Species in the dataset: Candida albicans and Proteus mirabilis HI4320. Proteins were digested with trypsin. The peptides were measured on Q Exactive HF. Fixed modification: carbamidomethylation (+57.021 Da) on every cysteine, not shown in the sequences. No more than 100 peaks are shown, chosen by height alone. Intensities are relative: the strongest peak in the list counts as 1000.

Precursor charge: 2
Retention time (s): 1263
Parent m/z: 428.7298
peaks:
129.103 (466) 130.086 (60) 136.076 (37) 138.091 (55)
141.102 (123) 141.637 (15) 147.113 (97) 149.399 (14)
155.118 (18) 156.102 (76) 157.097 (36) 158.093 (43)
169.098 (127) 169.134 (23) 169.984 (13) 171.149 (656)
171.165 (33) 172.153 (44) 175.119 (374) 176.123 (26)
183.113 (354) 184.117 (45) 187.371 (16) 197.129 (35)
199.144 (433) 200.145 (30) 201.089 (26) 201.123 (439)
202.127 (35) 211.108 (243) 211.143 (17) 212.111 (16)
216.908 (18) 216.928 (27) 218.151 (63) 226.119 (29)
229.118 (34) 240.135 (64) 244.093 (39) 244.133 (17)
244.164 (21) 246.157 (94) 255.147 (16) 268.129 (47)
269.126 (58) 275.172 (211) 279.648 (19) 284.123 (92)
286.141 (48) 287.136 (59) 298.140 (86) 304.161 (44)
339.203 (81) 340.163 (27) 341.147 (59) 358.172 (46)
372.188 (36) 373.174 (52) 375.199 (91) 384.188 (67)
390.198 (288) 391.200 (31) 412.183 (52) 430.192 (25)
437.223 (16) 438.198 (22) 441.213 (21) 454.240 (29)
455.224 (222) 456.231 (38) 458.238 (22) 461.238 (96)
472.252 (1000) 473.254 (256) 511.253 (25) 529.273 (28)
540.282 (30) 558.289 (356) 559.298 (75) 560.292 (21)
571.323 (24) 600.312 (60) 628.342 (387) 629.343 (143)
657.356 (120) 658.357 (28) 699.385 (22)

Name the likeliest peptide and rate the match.
EVGVPAER (high, 99%)

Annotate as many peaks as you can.
158.093 y1-NH3
175.119 y1
176.123 y1 isotope
201.123 a2
202.127 a2 isotope
211.108 b2-H2O
212.111 b2-H2O isotope
229.118 b2
268.129 b3-H2O
286.141 b3
287.136 y2-NH3
298.140 PAE internal
304.161 y2
358.172 y3-NH3
375.199 y3
454.240 y4-H2O
455.224 y4-NH3
456.231 y4-NH3 isotope
472.252 y4
473.254 y4 isotope
571.323 y5
628.342 y6
629.343 y6 isotope

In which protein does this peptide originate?
Alanine--tRNA ligase (alaS, B4EUV7, Proteus mirabilis), residues 146 to 153.